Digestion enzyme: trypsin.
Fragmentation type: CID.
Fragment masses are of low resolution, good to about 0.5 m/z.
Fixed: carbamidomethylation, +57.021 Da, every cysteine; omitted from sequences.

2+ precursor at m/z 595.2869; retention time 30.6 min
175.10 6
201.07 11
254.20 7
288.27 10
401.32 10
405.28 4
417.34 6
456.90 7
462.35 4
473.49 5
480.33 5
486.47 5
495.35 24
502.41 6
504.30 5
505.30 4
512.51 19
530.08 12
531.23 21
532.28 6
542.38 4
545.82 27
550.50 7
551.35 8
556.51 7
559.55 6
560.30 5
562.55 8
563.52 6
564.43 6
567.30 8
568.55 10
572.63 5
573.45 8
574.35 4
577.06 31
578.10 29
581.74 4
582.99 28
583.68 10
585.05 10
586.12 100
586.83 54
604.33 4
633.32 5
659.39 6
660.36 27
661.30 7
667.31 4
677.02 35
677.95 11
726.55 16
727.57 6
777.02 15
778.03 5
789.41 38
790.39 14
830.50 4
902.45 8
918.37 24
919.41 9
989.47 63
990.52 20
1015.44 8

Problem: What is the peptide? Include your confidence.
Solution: VTAEEENEIR (99%)

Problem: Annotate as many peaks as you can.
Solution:
mz,ion
175.10,y1
201.07,b2
254.20,b3-H2O
288.27,y2
401.32,b4
417.34,y3
495.35,y8++
530.08,b5
531.23,y4
532.28,y4 isotope
545.82,y9++
586.12,precursor-H2O++
659.39,b6
660.36,y5
661.30,y5 isotope
789.41,y6
790.39,y6 isotope
902.45,b8
918.37,y7
919.41,y7 isotope
989.47,y8
990.52,y8 isotope
1015.44,b9